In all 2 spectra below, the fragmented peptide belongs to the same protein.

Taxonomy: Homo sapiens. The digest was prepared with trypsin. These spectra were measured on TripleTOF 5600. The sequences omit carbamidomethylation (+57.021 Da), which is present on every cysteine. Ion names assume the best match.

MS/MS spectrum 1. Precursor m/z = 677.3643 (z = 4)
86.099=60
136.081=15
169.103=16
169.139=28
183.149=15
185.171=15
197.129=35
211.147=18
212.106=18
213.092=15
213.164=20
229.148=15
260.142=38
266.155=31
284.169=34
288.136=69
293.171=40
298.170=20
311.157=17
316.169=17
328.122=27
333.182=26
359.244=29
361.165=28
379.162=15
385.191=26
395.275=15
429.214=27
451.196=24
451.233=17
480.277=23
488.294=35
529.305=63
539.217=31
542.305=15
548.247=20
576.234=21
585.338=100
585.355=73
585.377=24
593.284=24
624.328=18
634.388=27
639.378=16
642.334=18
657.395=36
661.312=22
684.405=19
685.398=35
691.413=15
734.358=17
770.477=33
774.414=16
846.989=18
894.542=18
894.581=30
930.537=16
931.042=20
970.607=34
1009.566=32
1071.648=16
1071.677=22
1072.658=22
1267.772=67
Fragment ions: 333.182 [y(3)]; 529.305 [y(5)]; 657.395 [y(6)]; 770.477 [y(7)]; 970.607 [y(9)]; 1071.648 [y(10)]; 1267.772 [y(12)]; 634.388 [y(12)²⁺]; 691.413 [y(13)²⁺]; 930.537 [y(17)²⁺]; 288.136 [b(2)]; 451.196 [b(3)]; 548.247 [b(4)]; 734.358 [b(6)]; 639.378 [y(6)-H2O]; 260.142 [a(2)]; 316.169 [internal PAF]; 86.099 [Imm-L/I]; 931.042 [y(17)²⁺ 13C]
Match: TWYPVSIPAFYNPVTSLLKPVGEK
Conf.: 90%
Also possible: none found

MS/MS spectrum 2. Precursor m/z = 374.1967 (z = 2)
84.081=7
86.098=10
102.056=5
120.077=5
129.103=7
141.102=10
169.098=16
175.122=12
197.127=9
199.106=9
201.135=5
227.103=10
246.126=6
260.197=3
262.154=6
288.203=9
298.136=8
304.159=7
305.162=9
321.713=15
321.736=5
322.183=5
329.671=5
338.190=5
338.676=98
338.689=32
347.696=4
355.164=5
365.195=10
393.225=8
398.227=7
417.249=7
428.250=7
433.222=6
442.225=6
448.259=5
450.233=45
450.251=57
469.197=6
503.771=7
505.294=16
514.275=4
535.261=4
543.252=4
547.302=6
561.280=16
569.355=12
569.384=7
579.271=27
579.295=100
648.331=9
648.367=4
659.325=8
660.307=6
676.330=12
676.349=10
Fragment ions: 175.122 [y(1)]; 322.183 [y(2)]; 393.225 [y(3)]; 450.251 [y(4)]; 579.295 [y(5)]; 676.349 [y(6)]; 338.676 [y(6)²⁺]; 169.098 [b(2)]; 298.136 [b(3)]; 355.164 [b(4)]; 305.162 [y(2)-NH3]; 433.222 [y(4)-NH3]; 561.280 [y(5)-H2O]; 659.325 [y(6)-NH3]; 329.671 [y(6)-H2O²⁺]; 141.102 [a(2)]; 365.195 [precursor-H2O²⁺]; 227.103 [internal PE]; 102.056 [Imm-E]
Match: APEGAFR
Conf.: 90%
Also possible: none found

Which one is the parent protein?
Ribosome biogenesis protein BMS1 homolog (BMS1, Q14692).

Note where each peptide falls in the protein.
APEGAFR (1077-1083), TWYPVSIPAFYNPVTSLLKPVGEK (1100-1123).

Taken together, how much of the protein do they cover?
Of 1282 residues, they cover 31 (2%).